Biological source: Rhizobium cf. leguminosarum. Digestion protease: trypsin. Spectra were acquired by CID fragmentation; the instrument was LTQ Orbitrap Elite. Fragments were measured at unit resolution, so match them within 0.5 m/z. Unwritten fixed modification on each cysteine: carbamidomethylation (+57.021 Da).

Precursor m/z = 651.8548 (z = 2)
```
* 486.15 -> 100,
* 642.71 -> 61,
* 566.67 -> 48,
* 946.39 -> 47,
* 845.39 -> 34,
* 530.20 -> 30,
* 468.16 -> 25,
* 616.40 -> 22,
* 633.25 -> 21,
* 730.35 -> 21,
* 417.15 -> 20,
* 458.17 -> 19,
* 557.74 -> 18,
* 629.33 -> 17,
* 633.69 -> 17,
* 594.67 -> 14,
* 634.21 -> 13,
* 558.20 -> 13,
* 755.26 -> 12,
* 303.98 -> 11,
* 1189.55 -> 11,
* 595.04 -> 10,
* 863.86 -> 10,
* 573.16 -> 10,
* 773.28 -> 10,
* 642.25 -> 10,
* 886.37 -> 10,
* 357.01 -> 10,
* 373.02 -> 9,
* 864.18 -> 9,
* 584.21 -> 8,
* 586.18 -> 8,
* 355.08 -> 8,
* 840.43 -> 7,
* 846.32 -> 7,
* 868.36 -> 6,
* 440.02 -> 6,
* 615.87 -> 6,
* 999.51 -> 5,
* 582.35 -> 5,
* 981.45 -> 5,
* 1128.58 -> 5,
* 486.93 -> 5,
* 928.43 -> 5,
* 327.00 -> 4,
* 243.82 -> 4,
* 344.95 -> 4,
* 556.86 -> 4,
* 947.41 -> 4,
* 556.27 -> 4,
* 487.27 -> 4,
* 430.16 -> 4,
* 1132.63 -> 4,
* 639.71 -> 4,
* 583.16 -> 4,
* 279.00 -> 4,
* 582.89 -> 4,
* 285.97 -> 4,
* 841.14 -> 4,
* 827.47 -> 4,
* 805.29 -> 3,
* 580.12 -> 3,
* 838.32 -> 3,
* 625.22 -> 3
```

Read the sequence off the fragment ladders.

The precursor's neutral mass is 1301.695 Da, given m/z 651.8548 and charge 2+.

Beginning at water plus a proton (19.018), read the y ions from the C-terminus:
y2 303.98: +284.96 = possibly E + R, or V + W (order not shown)
y3 417.15: +113.17 = L/I
y4 530.20: +113.05 = L/I
y5 629.33: +99.13 = V
y6 730.35: +101.02 = T
y7 845.39: +115.04 = D
y8 946.39: +101.00 = T
y9 1132.63: +186.24 = W
y10 1189.55: +56.92 = G
Whole peptide (MH+) minus the last y ion: 113.15 = L/I

b ions: N-terminus first, starting mass one proton (1.007):
b(n) 357.01: +356.00 = a gap of unknown composition
b(n) 458.17: +101.16 = T
b(n) 573.16: +114.99 = D
b(n) 773.28: +200.12 = possibly A + E, or L/I + S, or T + V (order not shown)
b(n) 886.37: +113.09 = L/I
b(n) 999.51: +113.14 = L/I
b(n) 1128.58: +129.07 = E
The whole peptide (MH+ - H2O) lies 156.11 above the last b ion, matching R

The matched peptide reads LGWTDTVLLER and has a calculated mass of 1301.698 Da. Note that the steps do not separate L from I.

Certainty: near certain
Fragment annotation: y2-18 (285.97), y2 (303.98), b3 (357.01), y3 (417.15), a4 (430.16), b4 (458.17), y4 (530.20), y9-18(2+) (557.74), y9(2+) (566.67), b5 (573.16), y10-18(2+) (586.18), y5 (629.33), precursor-18(2+) (642.71), y6 (730.35), b7-18 (755.26), b7 (773.28), y7-18 (827.47), y7 (845.39), y7 isotope (846.32), b8-18 (868.36), b8 (886.37), y8-18 (928.43), y8 (946.39), y8 isotope (947.41), b9-18 (981.45), b9 (999.51), b10 (1128.58), y9 (1132.63), y10 (1189.55)